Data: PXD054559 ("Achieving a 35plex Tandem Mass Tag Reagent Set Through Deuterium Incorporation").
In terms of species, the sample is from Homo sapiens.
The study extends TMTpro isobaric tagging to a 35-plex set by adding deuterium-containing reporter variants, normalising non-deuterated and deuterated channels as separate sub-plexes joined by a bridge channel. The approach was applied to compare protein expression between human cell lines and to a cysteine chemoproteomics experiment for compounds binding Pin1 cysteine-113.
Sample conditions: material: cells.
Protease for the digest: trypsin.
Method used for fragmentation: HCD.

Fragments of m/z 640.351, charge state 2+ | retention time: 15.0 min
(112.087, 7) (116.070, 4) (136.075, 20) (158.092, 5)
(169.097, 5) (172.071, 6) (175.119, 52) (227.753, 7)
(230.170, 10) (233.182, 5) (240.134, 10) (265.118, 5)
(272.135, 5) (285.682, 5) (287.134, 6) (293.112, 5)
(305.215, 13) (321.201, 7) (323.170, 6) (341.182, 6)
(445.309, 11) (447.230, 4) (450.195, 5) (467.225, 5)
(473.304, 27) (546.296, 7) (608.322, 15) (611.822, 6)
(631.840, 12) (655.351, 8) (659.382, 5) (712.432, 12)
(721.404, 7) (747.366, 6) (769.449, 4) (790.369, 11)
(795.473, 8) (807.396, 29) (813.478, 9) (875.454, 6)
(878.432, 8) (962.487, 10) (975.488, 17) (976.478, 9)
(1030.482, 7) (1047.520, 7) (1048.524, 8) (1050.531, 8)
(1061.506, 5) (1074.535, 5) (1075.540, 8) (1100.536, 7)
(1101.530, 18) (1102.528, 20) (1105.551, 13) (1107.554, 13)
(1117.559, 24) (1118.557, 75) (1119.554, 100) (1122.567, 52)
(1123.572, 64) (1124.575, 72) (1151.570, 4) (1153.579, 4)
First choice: [TMTpro]-PAPAATYER (prob. 0.99)
PTMs: a TMTpro tag on the N-terminus
Molecular formula: C51[13C]7H91N13[15N]2O17
Explained intensity: 27%
Cleavages seen: 5 of 8
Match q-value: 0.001
Source protein: Ribonuclease P protein subunit p14 (RPP14, O95059)
Residues whose order the peaks leave open: P3-A5, Y7-E8
Fragment assignments:
112.087 immonium R-NH3
136.075 immonium Y
158.092 y1-NH3
175.119 y1
240.134 int(APA)
287.134 y2-NH3
305.215 intact tag
341.182 int(PAAT)
445.309 a2
450.195 y3-NH3
467.225 y3
473.304 b2
631.840 precursor-NH3²⁺
712.432 b5
790.369 y7-NH3
795.473 b6-H2O
807.396 y7
813.478 b6
878.432 y8